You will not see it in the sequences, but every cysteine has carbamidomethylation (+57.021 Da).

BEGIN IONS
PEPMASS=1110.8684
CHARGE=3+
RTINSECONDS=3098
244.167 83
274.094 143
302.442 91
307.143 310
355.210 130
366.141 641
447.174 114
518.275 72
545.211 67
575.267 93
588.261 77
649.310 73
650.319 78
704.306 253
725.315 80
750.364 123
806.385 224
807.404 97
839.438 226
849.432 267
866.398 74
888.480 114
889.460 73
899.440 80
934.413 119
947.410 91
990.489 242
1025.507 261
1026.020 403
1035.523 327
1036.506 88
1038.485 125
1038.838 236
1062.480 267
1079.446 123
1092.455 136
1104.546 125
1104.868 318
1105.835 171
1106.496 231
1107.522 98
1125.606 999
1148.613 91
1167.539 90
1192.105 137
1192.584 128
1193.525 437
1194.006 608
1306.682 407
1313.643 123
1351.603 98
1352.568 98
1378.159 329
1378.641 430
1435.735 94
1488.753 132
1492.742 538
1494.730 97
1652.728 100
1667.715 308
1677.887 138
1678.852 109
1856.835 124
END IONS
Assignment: SEETKENEGFTVTAEGKGQ[+0.9840]GTLSVVTMYHAK selected as M+1
Confidence: 0.90
Modified residues: deamidation on Q19 | Molecular formula: C142H225N37O53S | Calculated monoisotopic mass: 3328.5769 Da | Intensity explained: 35% | Protein match: Complement C3 (C3, P01024) | Residues the ladder does not order: S1-T4, N7-E8, G9-V12, T13-E15, G16-K17, G20-T21, S23-V24, H29-K31
Labelled peaks: y3+ at 355.210, y4+ at 518.275, y5+ at 649.310, y6+ at 750.364, y7+ at 849.432, y9+ at 1035.523, y10+ at 1148.613, y12+ at 1306.682, y13+ at 1435.735, y14+ at 1492.742, y16+ at 1677.887, y16++ at 839.438, y23++ at 1192.105, y25++ at 1313.643, y26++ at 1378.159, b4+ at 447.174, b5+ at 575.267, b6+ at 704.306, b8+ at 947.410, b12+ at 1351.603, b15+ at 1652.728, precursor-H2O+++ at 1104.546, precursor-NH3+++ at 1104.868, y5+ isotope at 650.319

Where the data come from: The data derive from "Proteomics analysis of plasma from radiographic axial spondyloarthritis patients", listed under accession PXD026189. The sample derives from Homo sapiens. Experimental condition: material: depleted plasma; treatment: adalimumab; clinical group: axial spondyloarthritis, non-responder. Protein digestion was performed with trypsin. Instrument used: Q Exactive HF.